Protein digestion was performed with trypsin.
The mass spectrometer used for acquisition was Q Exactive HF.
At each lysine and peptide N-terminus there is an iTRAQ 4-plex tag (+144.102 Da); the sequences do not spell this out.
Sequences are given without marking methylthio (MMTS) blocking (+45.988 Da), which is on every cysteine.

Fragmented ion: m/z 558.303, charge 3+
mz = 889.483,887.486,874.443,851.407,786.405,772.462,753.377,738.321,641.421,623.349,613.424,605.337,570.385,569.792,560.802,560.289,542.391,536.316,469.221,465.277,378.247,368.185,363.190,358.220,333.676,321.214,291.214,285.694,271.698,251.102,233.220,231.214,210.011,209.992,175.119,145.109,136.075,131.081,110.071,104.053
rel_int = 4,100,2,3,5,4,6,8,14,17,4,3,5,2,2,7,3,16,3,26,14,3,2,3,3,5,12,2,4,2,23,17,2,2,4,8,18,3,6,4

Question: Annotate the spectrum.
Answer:
| m/z | ion |
|---|---|
| 887.486 | b7 |
| 465.277 | y3 |
| 136.075 | imm. Y |
| 623.349 | y5 |
| 536.316 | y4 |
| 378.247 | y2 |
| 641.421 | b5 |
| 291.214 | y1 |
| 145.109 | intact tag |
| 560.289 | b9-H2O²⁺ |
| 321.214 | b5²⁺ |
| 570.385 | b4 |
| 786.405 | y6 |
| 104.053 | imm. M |
| 772.462 | b6 |
| 613.424 | a5 |
| 542.391 | a4 |
| 605.337 | y5-H2O |
| 285.694 | b4²⁺ |
| 251.102 | internal YS |

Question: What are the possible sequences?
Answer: RIGVAMDYSASSK
Posterior probability: 0.99

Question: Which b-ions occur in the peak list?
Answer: b4, b5, b6 and b7.